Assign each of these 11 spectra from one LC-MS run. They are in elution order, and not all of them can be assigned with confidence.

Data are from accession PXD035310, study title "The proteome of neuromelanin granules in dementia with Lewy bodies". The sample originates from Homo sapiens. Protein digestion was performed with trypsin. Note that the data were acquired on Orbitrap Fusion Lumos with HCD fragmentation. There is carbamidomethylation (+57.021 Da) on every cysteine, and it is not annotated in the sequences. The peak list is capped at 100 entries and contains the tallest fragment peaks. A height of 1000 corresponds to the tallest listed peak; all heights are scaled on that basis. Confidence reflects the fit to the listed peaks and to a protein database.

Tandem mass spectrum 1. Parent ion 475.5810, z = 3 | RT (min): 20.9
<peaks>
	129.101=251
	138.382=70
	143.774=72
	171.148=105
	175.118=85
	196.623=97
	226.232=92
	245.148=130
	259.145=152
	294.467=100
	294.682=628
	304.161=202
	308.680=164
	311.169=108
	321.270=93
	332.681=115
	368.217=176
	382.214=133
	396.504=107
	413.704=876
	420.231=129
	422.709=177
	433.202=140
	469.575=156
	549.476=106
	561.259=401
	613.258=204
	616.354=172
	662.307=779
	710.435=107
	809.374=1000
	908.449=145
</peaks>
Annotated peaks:
- y1, 175.118
- b5++, 259.145
- y2, 304.161
- b6++, 308.680
- b7++, 382.214
- b4, 420.231
- y3, 433.202
- prec-H2O+++, 469.575
- y4, 561.259
- b6, 616.354
- y5, 662.307
- y6, 809.374
- y7, 908.449
Proposed sequence: HKGPPVFTQEER (99%)
Calculated mass: 1423.7208 Da
Bond coverage: 8 of 11
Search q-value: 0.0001

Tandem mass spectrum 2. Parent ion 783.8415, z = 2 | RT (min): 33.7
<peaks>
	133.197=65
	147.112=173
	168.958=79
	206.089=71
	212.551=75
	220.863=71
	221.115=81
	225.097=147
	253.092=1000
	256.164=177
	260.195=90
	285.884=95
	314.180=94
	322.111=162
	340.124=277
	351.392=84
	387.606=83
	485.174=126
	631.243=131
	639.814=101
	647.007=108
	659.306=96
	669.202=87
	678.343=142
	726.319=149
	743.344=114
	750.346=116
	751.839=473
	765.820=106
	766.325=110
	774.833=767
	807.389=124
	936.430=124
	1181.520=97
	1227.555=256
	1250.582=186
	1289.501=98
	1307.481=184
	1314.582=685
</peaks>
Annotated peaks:
- y1, 147.112
- a2, 225.097
- b2, 253.092
- y2, 260.195
- b3-H2O, 322.111
- b3, 340.124
- b4-H2O, 485.174
- b5, 631.243
- y6, 678.343
- y12++, 726.319
- prec-CH4SO++, 751.839
- prec-H2O++, 774.833
- y7, 807.389
- y8, 936.430
- y10, 1227.555
- y11-CH4SO, 1250.582
- b11, 1307.481
- y11, 1314.582
Proposed sequence: DHSYQEEAAM(+15.99)ELK (99%)
Calculated mass: 1565.6668 Da
Bond coverage: 8 of 12
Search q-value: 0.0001

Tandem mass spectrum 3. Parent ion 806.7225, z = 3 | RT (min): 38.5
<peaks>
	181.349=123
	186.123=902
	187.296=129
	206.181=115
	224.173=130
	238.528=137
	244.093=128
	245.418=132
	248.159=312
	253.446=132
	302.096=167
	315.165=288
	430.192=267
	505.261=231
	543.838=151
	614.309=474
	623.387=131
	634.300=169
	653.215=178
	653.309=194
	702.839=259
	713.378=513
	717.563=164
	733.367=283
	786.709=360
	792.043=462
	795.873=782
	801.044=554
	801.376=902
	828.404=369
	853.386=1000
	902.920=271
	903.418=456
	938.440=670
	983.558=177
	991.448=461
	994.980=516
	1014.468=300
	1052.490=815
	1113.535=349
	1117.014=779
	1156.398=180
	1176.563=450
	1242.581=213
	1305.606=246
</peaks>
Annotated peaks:
- b5, 430.192
- b7, 614.309
- y14++, 795.873
- prec-NH3+++, 801.044
- prec-NH3+++ isotope, 801.376
- b9, 828.404
- y16++, 902.920
- y16++ isotope, 903.418
- y18++, 994.980
Proposed sequence: VDGTGALDVSPHATGHQQEEELK (60%)

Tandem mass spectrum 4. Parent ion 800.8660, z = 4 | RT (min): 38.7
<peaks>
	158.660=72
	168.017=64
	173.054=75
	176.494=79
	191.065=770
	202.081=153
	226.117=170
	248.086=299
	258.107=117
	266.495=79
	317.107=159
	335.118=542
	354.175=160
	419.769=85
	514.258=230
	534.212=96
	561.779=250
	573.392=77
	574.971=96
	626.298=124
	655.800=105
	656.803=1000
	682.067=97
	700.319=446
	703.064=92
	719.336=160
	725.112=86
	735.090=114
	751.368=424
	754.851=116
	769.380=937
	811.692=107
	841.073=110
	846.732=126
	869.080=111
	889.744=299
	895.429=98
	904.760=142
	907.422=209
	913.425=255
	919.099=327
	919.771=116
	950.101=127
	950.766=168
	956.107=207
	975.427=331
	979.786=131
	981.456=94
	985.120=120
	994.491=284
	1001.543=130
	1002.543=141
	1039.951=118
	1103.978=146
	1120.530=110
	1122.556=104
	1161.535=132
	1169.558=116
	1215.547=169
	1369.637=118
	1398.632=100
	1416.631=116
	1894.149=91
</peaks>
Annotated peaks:
- y2-H2O, 173.054
- y2, 191.065
- int. SGG, 202.081
- int. PQ, 226.117
- y3, 248.086
- int. QE, 258.107
- y4-H2O, 317.107
- y4, 335.118
- int. PQQ, 354.175
- b4, 514.258
- y6, 534.212
- b10++, 561.779
- b11++, 626.298
- b13++, 719.336
- b7-H2O, 751.368
- b14++, 754.851
- b7, 769.380
- b23+++, 846.732
- b24+++, 889.744
- b25+++, 913.425
- b26+++, 956.107
- y19++, 975.427
- b27+++, 985.120
- b9, 994.491
- y20++, 1039.951
- y21++, 1103.978
- b10, 1122.556
- b21++, 1169.558
- b25++, 1369.637
Proposed sequence: EDLRPSAPQQEGEASKEKEEVAEEAQSGGD (90%)
Calculated mass: 3199.4389 Da
Bond coverage: 14 of 29
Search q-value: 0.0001

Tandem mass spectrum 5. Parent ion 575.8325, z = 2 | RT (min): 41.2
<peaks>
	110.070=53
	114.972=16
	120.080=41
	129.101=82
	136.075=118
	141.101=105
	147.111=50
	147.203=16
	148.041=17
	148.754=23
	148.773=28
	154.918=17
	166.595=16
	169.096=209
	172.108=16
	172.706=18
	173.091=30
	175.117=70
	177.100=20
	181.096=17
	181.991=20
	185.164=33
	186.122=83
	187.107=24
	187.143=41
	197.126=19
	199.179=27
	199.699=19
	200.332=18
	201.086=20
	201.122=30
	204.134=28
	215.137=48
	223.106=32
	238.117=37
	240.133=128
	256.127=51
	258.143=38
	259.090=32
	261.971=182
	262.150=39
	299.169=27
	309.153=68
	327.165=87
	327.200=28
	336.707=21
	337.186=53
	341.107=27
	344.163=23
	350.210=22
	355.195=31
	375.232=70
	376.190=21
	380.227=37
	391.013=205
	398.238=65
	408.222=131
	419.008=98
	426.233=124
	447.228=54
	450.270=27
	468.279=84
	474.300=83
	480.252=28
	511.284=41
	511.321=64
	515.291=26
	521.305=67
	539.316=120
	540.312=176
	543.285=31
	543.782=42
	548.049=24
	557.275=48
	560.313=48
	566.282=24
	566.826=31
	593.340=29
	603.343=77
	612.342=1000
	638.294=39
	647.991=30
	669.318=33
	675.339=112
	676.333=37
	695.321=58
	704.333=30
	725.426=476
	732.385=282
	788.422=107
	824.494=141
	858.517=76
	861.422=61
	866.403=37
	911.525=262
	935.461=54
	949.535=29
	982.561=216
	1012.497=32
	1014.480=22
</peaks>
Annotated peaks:
- a2, 141.101
- b2, 169.096
- int. AT, 173.091
- y1, 175.117
- int. SV, 187.107
- int. PAS-H2O, 238.117
- b3, 240.133
- int. PAS, 256.127
- int. ASV, 258.143
- a4, 299.169
- b4-H2O, 309.153
- b4, 327.165
- int. PASV, 355.195
- a5, 398.238
- b5-H2O, 408.222
- b5, 426.233
- int. PASVL, 468.279
- a6, 511.321
- y5, 515.291
- b6-H2O, 521.305
- b6, 539.316
- y11++, 540.312
- prec-H2O++, 566.826
- y6, 612.342
- y7, 725.426
- y8, 824.494
- y9, 911.525
- y10, 982.561
Proposed sequence: APASVLPAATPR (99%)
Calculated mass: 1149.6506 Da
Bond coverage: 8 of 11
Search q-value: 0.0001
Apparently also in the isolation window: LTM(+15.99)LDIASNR, 2+, precursor 575.30. Ions: b2 215.137, y3 376.190, y4 447.228, y5 560.313, y6 675.339, y7 788.422, y8 935.461

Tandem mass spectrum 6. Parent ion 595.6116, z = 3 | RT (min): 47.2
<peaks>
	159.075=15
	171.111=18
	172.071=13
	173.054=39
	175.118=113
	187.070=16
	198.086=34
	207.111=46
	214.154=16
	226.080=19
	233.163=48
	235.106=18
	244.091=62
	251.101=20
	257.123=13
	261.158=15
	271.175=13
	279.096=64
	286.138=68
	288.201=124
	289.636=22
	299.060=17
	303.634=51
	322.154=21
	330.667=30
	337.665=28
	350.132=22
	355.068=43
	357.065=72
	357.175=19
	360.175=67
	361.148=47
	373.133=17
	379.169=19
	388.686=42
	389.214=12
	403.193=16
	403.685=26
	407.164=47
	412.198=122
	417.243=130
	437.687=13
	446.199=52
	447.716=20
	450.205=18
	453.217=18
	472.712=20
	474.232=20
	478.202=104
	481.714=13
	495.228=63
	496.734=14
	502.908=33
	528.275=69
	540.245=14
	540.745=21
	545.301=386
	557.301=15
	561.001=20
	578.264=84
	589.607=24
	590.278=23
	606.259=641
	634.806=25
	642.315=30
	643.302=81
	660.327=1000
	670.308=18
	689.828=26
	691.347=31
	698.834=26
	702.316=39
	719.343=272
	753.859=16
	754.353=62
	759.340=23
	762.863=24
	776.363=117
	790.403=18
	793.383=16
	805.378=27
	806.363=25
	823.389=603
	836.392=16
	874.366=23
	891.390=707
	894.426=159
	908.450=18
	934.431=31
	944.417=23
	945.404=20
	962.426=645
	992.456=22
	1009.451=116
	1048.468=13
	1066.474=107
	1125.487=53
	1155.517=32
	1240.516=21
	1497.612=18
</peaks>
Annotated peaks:
- int. AS, 159.075
- int. LG, 171.111
- int. GD, 173.054
- y1, 175.118
- int. DA, 187.070
- int. AY-CO, 207.111
- int. AY, 235.106
- int. DQ, 244.091
- int. YD-CO, 251.101
- y2-NH3, 271.175
- int. YD, 279.096
- int. LGD, 286.138
- y2, 288.201
- b6++, 303.634
- y5-NH3++, 322.154
- y5++, 330.667
- int. DAY, 350.132
- int. LGDA, 357.175
- b7++, 360.175
- int. DQE, 373.133
- a4, 379.169
- b8++, 388.686
- y6-H2O++, 403.193
- y6-NH3++, 403.685
- b4, 407.164
- y6++, 412.198
- y3, 417.243
- b9-NH3++, 437.687
- b9++, 446.199
- y7++, 447.716
- a5, 450.205
- b10-H2O++, 472.712
- b5, 478.202
- b10++, 481.714
- y4-NH3, 528.275
- y4, 545.301
- a6, 578.264
- prec-H2O+++, 589.607
- y10++, 590.278
- b6, 606.259
- y5-H2O, 642.315
- y5-NH3, 643.302
- y5, 660.327
- y12++, 689.828
- a7, 691.347
- b7-NH3, 702.316
- b7, 719.343
- b8-NH3, 759.340
- b8, 776.363
- y6-H2O, 805.378
- y6-NH3, 806.363
- y6, 823.389
- b9-NH3, 874.366
- b9, 891.390
- y7, 894.426
- a10, 934.431
- b10-H2O, 944.417
- b10-NH3, 945.404
- b10, 962.426
- y8, 1009.451
- y9-H2O, 1048.468
- y9, 1066.474
- b11, 1125.487
- b12, 1240.516
- b14, 1497.612
Proposed sequence: (-17.03)-QASHAQLGDAYDQEIR (99%)
Calculated mass: 1783.8125 Da
Bond coverage: 12 of 15
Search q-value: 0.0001
Apparently also in the isolation window: LFQQIYSDGSDEVKR, 3+, precursor 595.63. Ions: b2 261.158, b3 389.214, y7 790.403, y9 992.456, y10 1155.517

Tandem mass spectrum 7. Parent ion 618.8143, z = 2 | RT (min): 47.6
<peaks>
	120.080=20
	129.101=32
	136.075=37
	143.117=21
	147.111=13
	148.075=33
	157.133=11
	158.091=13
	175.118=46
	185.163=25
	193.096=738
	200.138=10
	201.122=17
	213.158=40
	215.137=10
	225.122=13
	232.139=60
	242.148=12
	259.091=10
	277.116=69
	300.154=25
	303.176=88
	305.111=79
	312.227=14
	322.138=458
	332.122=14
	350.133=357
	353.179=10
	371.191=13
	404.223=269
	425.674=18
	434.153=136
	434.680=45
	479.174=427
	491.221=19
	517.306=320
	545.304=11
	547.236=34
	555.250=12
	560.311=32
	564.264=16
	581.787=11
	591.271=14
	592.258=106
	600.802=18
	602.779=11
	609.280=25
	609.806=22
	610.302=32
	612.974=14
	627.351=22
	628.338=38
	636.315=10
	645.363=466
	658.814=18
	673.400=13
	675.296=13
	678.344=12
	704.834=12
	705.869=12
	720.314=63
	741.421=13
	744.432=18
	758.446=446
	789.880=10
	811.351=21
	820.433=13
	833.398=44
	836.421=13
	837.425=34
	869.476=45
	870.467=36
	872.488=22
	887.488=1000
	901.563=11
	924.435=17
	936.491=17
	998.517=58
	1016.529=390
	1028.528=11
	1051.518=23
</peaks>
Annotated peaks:
- immonium Y, 136.075
- y1-NH3, 158.091
- y1, 175.118
- a2, 193.096
- int. QL, 242.148
- a3, 322.138
- b3-H2O, 332.122
- b3, 350.133
- y6-H2O++, 371.191
- y4, 545.304
- y9-NH3++, 581.787
- prec-H2O++, 609.806
- prec-NH3++, 610.302
- b6-NH3, 675.296
- y7-H2O, 869.476
- y7-NH3, 870.467
- y7, 887.488
- y8-H2O, 998.517
- y8, 1016.529
Proposed sequence: GYEKDVEQLR (80%)

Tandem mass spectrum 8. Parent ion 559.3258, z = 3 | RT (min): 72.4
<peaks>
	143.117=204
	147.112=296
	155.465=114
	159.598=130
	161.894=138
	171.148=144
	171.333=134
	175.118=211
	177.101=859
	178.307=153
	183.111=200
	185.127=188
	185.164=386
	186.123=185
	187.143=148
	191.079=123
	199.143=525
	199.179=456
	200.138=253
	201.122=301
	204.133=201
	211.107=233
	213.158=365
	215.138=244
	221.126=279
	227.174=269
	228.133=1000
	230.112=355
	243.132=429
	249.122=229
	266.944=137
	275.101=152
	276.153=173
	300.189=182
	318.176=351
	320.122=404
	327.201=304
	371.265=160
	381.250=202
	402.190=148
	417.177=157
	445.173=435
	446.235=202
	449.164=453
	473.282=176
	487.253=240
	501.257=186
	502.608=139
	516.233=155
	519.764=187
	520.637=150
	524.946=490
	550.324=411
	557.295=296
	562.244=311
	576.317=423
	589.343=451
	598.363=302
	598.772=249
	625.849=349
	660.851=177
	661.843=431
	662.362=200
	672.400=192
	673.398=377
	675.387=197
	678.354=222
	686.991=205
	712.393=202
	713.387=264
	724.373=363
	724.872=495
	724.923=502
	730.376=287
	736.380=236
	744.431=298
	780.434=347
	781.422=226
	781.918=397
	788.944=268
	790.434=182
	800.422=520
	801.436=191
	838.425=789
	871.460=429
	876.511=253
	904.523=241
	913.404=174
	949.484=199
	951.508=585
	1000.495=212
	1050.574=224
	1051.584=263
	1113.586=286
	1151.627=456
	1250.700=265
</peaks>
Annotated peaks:
- y1, 147.112
- y2-H2O, 186.123
- a2, 200.138
- y2, 204.133
- b2-NH3, 211.107
- b2, 228.133
- y3-NH3, 300.189
- b3, 327.201
- y10++, 576.317
- y11++, 625.849
- y12++, 675.387
- y13++, 724.923
- y14-NH3++, 780.434
- y14++, 788.944
- y7, 838.425
- y8, 951.508
- y9, 1050.574
- y9 isotope, 1051.584
- y10, 1151.627
- y11, 1250.700
Proposed sequence: VQVVVTVLDYDKIGK (65%) / VQVVVTVLDYDKLGK (35%)
I/L variants: identical fragment masses.

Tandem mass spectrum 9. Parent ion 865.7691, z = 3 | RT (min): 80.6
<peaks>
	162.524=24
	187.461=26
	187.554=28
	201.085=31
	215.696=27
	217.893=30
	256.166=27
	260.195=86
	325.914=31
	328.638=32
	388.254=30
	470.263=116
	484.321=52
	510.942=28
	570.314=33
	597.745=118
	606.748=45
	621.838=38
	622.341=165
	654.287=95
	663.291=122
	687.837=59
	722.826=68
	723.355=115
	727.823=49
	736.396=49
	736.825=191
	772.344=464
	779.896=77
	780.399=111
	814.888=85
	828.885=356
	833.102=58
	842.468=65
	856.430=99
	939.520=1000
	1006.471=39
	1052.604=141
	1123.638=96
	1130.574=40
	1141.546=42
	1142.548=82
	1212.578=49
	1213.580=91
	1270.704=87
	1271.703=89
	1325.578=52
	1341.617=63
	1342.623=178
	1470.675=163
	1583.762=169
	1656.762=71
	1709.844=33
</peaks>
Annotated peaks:
- b2, 201.085
- b8++, 470.263
- y12++, 772.344
- y13++, 828.885
- b8, 939.520
- b9, 1052.604
- y18++, 1141.546
- y13, 1656.762
Proposed sequence: EALARLRELCCQWLQPEAHSK (60%)

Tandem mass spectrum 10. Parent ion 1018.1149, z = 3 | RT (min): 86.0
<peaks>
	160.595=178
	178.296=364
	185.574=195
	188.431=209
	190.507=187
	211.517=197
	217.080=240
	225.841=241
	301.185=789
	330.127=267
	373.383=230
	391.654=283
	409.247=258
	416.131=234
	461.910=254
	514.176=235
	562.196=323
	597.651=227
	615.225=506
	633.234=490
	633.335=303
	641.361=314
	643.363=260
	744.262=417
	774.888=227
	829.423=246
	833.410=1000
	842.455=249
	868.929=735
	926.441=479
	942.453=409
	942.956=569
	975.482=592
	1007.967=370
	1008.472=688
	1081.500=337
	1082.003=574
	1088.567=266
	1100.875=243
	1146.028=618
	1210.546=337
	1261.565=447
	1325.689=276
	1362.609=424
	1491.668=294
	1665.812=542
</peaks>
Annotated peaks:
- int. SE, 217.080
- y3, 301.185
- b3, 330.127
- b5-H2O, 514.176
- b6-H2O, 615.225
- b6, 633.234
- y7, 641.361
- b7-H2O, 744.262
- y17++, 833.410
- y18++, 868.929
- y19++, 926.441
- y11, 975.482
- y20++, 1007.967
- y20++ isotope, 1008.472
- y21++, 1081.500
- y21++ isotope, 1082.003
- y12, 1088.567
- y22++, 1146.028
- y23++, 1210.546
- y17, 1665.812
Proposed sequence: (+42.01)-ASESDTEEFYDAPEDVHLGGGYPVGSPGK (90%)
Calculated mass: 3051.3258 Da
Bond coverage: 12 of 28
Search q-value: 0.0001

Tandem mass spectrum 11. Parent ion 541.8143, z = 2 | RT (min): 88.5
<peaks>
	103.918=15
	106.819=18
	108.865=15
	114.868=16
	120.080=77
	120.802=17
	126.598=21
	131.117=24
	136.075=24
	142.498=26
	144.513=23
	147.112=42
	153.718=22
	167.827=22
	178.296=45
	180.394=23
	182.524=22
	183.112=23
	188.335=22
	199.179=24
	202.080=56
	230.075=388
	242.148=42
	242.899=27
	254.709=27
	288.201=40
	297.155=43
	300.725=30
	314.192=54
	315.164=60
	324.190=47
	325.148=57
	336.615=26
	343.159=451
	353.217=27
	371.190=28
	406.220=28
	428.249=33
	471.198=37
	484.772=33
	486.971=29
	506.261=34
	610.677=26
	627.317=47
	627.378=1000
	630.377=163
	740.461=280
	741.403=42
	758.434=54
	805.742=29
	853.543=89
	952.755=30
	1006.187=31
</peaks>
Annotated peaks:
- y1, 147.112
- a2, 202.080
- b2, 230.075
- int. QL, 242.148
- y6++, 314.192
- a3, 315.164
- b3-H2O, 325.148
- b3, 343.159
- int. IPAA, 353.217
- y6, 627.378
- y7, 740.461
- y8, 853.543
Proposed sequence: DNLIPAAQLK (90%)
Calculated mass: 1081.6132 Da
Bond coverage: 4 of 9
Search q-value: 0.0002